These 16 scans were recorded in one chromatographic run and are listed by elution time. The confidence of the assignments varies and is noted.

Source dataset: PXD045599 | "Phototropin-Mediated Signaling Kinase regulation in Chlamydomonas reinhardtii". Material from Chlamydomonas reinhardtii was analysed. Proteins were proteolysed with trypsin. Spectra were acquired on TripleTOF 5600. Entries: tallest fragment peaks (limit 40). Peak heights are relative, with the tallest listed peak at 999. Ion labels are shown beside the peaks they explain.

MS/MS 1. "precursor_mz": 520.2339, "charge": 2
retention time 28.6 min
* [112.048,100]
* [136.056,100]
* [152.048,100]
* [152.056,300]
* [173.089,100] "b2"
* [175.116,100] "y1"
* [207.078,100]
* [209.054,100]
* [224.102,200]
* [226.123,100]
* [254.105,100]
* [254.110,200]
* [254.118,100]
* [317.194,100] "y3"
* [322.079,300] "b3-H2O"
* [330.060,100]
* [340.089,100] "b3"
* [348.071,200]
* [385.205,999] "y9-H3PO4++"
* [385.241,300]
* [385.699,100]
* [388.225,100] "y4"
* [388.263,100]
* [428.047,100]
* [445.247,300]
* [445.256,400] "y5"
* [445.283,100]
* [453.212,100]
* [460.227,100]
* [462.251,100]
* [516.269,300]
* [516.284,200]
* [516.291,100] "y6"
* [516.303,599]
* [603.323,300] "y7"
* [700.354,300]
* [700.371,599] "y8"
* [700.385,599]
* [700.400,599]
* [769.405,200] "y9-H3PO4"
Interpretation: ATS(+79.97)PSAGAAAR (0.98)
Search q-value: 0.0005
Protein match: SAP domain-containing protein (CHLRE_03g204950v5, A0A2K3DZ41)
Residues: 417-427
Protein's organism: Chlamydomonas reinhardtii
Order not fixed by the main ion series: A1-T2

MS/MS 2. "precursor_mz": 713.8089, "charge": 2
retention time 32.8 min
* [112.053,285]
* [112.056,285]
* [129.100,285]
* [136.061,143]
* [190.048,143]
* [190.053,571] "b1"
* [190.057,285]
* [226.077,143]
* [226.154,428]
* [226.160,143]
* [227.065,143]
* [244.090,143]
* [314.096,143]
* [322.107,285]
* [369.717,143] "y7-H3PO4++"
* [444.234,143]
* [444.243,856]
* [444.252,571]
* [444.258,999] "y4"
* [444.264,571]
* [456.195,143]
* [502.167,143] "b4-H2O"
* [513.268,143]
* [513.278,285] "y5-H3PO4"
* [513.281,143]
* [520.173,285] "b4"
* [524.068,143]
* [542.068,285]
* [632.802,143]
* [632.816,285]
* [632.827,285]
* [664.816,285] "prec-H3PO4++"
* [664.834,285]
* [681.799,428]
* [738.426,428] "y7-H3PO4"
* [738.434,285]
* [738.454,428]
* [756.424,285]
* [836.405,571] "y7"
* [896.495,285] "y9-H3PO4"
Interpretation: (+42.01)-M(+15.99)DQSAPKS(+79.97)PTAR (0.99)
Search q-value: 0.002
Protein match: CYTH domain-containing protein (CHLRE_13g590300v5, A0A2K3D121)
Residues: 1-12
Protein's organism: Chlamydomonas reinhardtii
Order not fixed by the main ion series: D2-S4, P6-S8, P9-R12

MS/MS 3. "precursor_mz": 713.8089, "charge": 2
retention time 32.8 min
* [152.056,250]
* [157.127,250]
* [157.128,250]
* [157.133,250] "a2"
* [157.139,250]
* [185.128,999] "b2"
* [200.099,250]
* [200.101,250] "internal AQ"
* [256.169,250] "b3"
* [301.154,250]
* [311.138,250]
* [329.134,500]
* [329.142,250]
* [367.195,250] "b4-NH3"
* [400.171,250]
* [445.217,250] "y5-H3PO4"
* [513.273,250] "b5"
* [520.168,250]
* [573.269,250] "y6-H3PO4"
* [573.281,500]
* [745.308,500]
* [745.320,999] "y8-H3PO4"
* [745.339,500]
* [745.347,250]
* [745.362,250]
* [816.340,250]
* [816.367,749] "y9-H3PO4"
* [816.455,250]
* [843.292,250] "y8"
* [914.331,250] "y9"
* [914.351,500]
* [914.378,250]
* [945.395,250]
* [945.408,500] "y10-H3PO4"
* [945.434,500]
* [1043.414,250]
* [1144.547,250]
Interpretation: AIAQEAGDQGSGS(+79.97)R (0.55); alternatively AIAQEAGDQGS(+79.97)GSR (0.40)
Protein match: Uncharacterized protein (CHLRE_06g263250v5, A0A2K3DMT2)
Residues: 3006-3019
Protein's organism: Chlamydomonas reinhardtii

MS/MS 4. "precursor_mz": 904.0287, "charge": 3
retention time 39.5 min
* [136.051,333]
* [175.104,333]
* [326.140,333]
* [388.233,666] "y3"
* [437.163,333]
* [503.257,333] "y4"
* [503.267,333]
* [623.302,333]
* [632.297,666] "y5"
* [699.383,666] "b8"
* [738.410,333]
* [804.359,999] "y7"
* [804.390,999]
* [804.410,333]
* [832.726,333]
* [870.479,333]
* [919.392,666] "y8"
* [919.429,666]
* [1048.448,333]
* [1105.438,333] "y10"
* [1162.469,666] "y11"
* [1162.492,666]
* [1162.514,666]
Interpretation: KGAANGTVGNTS(+79.97)DGS(+79.97)AGGEDGDEDNVR (0.35); alternatively KGAANGTVGNT(+79.97)S(+79.97)DGSAGGEDGDEDNVR (0.30); alternatively KGAANGTVGNT(+79.97)SDGS(+79.97)AGGEDGDEDNVR (0.20)
Protein match: SRP54-type proteins GTP-binding domain-containing protein (CHLRE_16g683950v5, A8IS72)
Residues: 177-203
Protein's organism: Chlamydomonas reinhardtii

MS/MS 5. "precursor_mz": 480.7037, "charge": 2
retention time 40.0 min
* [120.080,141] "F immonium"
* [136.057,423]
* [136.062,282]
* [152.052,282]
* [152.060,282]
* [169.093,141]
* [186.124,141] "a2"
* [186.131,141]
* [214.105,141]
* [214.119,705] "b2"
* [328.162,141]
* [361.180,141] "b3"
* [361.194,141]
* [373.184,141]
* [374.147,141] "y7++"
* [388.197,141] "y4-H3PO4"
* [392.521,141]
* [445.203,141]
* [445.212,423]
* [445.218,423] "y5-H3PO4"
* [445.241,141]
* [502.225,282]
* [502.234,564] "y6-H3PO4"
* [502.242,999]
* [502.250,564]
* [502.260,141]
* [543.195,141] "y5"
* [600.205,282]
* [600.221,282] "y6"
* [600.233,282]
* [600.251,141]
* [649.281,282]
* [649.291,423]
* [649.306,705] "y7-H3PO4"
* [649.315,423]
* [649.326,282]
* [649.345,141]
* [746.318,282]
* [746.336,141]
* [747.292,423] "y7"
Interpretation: VNFGGGSS(+79.97)R (0.55); alternatively VNFGGGS(+79.97)SR (0.40)
Protein match: RING-type domain-containing protein (CHLRE_10g453350v5, A0A2K3DBC3)
Residues: 698-706
Protein's organism: Chlamydomonas reinhardtii

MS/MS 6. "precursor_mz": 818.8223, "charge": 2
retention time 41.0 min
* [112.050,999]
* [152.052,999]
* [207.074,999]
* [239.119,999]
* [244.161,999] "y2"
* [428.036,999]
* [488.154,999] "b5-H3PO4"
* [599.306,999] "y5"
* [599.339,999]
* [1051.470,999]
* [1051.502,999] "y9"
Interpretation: GPS(+79.97)PS(+79.97)PEPEPEEPK (0.60)

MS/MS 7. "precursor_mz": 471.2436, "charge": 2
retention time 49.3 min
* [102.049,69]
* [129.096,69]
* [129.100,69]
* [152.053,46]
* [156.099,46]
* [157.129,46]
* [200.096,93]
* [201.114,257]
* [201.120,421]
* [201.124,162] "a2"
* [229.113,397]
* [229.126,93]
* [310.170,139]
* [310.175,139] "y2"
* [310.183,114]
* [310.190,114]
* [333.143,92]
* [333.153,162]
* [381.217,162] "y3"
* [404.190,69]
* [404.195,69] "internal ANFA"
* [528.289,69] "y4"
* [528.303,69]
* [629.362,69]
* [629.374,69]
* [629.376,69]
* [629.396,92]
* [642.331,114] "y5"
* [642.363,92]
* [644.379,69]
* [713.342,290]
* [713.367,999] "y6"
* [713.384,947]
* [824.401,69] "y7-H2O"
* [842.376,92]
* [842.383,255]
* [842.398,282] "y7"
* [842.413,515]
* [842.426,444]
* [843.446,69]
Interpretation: VEANFAYK (0.99)
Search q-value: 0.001
Protein match: ATP synthase epsilon chain, chloroplastic (atpE, P07891)
Residues: 119-126
Protein's organism: Chlamydomonas reinhardtii
Order not fixed by the main ion series: Y7-K8

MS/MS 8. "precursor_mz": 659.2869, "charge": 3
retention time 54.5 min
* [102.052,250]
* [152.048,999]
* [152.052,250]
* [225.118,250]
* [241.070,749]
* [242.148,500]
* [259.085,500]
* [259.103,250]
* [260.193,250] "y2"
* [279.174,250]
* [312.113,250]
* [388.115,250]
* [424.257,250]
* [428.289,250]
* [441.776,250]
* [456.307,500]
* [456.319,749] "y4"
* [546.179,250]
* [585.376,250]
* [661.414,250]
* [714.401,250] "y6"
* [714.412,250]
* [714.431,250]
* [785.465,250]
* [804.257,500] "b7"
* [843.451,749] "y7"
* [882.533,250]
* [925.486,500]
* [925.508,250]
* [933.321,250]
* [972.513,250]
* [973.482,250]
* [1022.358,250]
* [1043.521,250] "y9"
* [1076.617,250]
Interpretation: ADDDEEEEAEEEEPVIK (0.90)
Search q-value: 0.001
Protein match: RRM domain-containing protein (CHLRE_06g275100v5, A0A2K3DNK6)
Residues: 207-223
Protein's organism: Chlamydomonas reinhardtii
Order not fixed by the main ion series: A1-E7, A9-E10, P14-V15, I16-K17

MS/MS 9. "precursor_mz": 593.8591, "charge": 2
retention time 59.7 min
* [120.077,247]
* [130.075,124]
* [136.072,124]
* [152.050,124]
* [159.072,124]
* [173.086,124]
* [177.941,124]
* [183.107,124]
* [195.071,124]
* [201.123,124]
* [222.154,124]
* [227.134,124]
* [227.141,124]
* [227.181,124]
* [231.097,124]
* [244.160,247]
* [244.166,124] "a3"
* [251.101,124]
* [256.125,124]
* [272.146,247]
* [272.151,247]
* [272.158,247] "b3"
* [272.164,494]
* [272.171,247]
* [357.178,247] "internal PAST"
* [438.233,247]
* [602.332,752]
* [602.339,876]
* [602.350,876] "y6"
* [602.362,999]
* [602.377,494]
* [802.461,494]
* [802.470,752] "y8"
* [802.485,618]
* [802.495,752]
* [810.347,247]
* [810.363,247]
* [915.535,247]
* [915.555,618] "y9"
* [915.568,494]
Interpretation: SAIITVPASTVK (0.90)
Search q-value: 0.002
Protein match: peptidylprolyl isomerase (CHLRE_01g001750v5, A8JD56)
Residues: 93-104
Protein's organism: Chlamydomonas reinhardtii
Order not fixed by the main ion series: S1-I3, T5-V6, P7-K12

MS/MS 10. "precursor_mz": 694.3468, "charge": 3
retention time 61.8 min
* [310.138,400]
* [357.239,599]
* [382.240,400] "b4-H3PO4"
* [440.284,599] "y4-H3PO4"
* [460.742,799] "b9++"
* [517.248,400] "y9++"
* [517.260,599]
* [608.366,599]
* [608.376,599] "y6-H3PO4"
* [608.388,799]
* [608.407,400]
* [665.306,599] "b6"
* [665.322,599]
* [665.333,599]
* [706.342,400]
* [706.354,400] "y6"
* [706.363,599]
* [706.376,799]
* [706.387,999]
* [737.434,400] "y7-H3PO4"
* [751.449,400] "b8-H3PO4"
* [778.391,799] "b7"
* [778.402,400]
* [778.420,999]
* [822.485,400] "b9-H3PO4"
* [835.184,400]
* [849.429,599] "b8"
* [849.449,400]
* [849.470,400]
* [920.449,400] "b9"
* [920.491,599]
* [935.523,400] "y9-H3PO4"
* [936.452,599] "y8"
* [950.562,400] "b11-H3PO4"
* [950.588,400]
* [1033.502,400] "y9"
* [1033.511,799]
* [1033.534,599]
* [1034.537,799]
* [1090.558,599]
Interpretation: KAS(+79.97)IANLAAAGPTEPAT(+79.97)PIK (0.99)
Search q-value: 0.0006
Protein match: SMP-LTD domain-containing protein (CHLRE_01g044600v5, A0A2K3E7M7)
Residues: 1184-1203
Protein's organism: Chlamydomonas reinhardtii
Order not fixed by the main ion series: K1-N6, A10-G11, T13-E14, P15-K20

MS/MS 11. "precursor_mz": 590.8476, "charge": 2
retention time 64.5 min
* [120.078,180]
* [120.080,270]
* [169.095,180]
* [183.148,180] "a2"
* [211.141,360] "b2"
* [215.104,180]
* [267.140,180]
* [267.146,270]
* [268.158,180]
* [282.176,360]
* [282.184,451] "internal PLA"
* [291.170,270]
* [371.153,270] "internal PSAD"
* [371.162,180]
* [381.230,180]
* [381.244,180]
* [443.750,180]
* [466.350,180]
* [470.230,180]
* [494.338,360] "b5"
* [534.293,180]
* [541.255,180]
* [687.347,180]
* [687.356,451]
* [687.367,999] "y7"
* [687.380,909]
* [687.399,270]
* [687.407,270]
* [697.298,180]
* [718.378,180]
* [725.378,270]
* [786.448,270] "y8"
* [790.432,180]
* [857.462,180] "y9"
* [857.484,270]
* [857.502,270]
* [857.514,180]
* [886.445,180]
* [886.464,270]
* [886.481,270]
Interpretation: LPLAVPSADVAK (0.90)
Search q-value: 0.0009
Protein match: Beta-adaptin appendage C-terminal subdomain domain-containing protein (CHLRE_11g478156v5, A0A2K3D8H2)
Residues: 770-781
Protein's organism: Chlamydomonas reinhardtii
Order not fixed by the main ion series: L1-P2, P6-K12

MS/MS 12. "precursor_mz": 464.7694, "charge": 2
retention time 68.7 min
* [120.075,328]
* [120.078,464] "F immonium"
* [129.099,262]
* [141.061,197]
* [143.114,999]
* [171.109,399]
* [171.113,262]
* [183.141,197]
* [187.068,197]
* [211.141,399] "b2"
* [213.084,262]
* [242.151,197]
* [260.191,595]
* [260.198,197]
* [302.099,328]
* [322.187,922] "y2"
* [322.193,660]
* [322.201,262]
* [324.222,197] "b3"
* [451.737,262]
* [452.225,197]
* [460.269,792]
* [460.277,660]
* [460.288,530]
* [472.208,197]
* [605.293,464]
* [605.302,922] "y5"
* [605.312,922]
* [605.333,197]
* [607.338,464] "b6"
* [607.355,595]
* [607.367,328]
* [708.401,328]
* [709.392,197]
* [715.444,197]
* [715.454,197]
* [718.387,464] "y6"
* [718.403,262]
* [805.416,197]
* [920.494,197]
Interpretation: LPLPADFR (0.70)

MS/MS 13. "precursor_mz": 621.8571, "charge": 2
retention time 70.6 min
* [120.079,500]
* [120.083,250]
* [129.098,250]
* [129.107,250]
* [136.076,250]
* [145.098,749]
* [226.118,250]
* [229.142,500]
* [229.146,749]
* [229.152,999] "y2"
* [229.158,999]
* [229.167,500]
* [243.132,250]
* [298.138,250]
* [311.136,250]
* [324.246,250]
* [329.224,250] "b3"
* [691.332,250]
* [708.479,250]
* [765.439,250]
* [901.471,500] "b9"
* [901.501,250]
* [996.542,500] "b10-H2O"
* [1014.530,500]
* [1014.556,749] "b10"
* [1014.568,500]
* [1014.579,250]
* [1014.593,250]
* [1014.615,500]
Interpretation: KVTIADSGELPL (0.90)
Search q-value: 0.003
Protein match: Peptidyl-prolyl cis-trans isomerase (CHLRE_06g284900v5, A8J282)
Residues: 211-222
Protein's organism: Chlamydomonas reinhardtii
Order not fixed by the main ion series: K1-T3, I4-E9, P11-L12

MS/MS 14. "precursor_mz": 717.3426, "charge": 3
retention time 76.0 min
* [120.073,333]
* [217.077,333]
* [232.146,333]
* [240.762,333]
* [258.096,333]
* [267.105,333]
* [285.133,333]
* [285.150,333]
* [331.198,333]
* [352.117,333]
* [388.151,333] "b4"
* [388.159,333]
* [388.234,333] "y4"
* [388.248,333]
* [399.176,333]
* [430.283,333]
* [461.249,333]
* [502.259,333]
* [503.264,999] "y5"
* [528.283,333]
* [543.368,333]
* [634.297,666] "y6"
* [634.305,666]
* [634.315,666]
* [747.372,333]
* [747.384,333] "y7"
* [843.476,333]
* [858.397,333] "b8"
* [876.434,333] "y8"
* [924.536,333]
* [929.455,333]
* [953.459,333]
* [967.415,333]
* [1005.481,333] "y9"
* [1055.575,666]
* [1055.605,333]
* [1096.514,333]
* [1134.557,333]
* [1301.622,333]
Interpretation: DTNGIVEEASEEELMDAAAR (0.90)
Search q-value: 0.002
Protein match: threonine synthase (CHLRE_10g451900v5, A8HZZ1)
Residues: 391-410
Protein's organism: Chlamydomonas reinhardtii
Order not fixed by the main ion series: D1-G4, I5-E8, A9-E11, A17-R20

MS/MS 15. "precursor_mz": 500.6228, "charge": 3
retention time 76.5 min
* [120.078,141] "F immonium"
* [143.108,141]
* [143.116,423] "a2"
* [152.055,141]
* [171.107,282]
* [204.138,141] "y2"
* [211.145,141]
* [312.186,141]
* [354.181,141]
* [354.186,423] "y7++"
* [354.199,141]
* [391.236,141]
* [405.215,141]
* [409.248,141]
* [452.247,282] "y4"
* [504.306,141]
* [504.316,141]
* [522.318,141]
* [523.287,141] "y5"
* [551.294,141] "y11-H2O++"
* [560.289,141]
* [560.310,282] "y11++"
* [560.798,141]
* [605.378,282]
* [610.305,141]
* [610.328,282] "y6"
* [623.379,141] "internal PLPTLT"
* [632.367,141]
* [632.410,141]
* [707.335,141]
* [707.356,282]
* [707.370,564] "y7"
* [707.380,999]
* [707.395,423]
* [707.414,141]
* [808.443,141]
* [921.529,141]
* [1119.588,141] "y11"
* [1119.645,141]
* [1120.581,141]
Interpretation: AVPLPTLTPSATFGK (0.90)
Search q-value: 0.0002
Order not fixed by the main ion series: A1-L4, P5-T8, T12-F13, G14-K15

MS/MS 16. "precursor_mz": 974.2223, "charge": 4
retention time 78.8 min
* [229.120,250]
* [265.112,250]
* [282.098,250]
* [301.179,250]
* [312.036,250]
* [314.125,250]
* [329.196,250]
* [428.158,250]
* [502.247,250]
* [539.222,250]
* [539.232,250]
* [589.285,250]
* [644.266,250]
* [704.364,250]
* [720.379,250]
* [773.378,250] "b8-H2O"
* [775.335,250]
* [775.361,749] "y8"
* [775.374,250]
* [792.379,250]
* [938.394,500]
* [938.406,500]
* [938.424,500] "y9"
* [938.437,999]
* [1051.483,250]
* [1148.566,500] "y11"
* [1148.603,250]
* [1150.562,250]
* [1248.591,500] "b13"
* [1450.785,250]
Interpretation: LSGAIYDAGDAVDIPDTNAGLNGATATSNPLYADSNSGPK (0.60)